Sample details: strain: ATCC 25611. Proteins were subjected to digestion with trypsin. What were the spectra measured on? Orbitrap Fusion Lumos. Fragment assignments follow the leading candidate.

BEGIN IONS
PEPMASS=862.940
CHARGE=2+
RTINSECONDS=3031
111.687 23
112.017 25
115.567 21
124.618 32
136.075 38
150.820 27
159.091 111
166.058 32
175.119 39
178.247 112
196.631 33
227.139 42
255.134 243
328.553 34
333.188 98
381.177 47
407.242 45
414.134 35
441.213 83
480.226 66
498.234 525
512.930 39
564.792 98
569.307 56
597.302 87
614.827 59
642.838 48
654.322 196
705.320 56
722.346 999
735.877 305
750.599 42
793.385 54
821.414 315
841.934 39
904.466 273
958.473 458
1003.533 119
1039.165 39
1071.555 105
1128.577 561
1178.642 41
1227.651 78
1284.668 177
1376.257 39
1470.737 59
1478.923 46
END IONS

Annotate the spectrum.
175.119 -> y1+, 333.188 -> y3+, 722.346 -> y6+, 821.414 -> y7+, 958.473 -> y8+, 1071.555 -> y9+, 1128.577 -> y10+, 564.792 -> y10++, 1227.651 -> y11+, 1284.668 -> y12+, 642.838 -> y12++, 1470.737 -> y13+, 735.877 -> y13++, 793.385 -> y14++, 255.134 -> b2+, 441.213 -> b3+, 498.234 -> b4+, 597.302 -> b5+, 654.322 -> b6+, 904.466 -> b8+, 1003.533 -> b9+, 705.320 -> y6-NH3+, 480.226 -> b4-H2O+, 227.139 -> a2+, 569.307 -> a5+, 407.242 -> internal VGLH, 136.075 -> imm(Y), 159.091 -> imm(W)

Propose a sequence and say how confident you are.
[Delta:H(2)C(2)]-LDWGVGLHVPYETGR - 90%